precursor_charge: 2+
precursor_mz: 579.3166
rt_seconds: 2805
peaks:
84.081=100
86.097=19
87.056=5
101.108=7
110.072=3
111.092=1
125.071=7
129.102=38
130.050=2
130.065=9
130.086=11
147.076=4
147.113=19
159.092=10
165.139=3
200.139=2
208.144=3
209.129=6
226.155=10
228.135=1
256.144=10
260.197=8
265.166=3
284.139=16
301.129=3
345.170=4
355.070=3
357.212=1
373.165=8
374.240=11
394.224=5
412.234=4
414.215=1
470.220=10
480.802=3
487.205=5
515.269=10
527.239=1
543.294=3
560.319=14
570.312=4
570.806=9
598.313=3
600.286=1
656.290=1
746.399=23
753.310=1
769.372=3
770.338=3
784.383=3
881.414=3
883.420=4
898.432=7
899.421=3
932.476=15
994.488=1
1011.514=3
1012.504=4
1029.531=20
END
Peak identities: 147.113 [y1], 260.197 [y2], 374.240 [y3], 560.319 [y4], 746.399 [y5], 932.476 [y6], 1029.531 [y7], 515.269 [y7²⁺], 226.155 [b2], 412.234 [b3], 598.313 [b4], 898.432 [b6], 1011.514 [b7], 129.102 [y1-H2O], 130.086 [y1-NH3], 357.212 [y3-NH3], 543.294 [y4-NH3], 1012.504 [y7-NH3], 208.144 [b2-H2O], 209.129 [b2-NH3], 394.224 [b3-H2O], 881.414 [b6-NH3], 994.488 [b7-NH3], 101.108 [a1], 570.312 [prec-H2O²⁺], 570.806 [prec-NH3²⁺], 200.139 [NL-CO internal], 228.135 [NL internal], 256.144 [PW-CO internal], 284.139 [PW internal], 301.129 [WN internal], 345.170 [WW-CO internal], 373.165 [WW internal], 414.215 [WNL internal], 470.220 [PWW internal], 487.205 [WWN internal], 770.338 [PWWWN internal], 883.420 [PWWWNL internal], 84.081 [immonium K-NH3], 86.097 [immonium L/I], 87.056 [immonium N], 159.092 [immonium W]
Best candidate: KPWWWNLK
Estimated probability: 0.99
Modifications: none | Chemical formula: C60H80N14O10 | Cleavages seen: 7 of 7 | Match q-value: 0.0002 | Observed mass: 1156.619 Da

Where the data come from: The sample was obtained from Xenopus laevis. Cleavage enzyme: trypsin. Data were collected on Q Exactive Plus.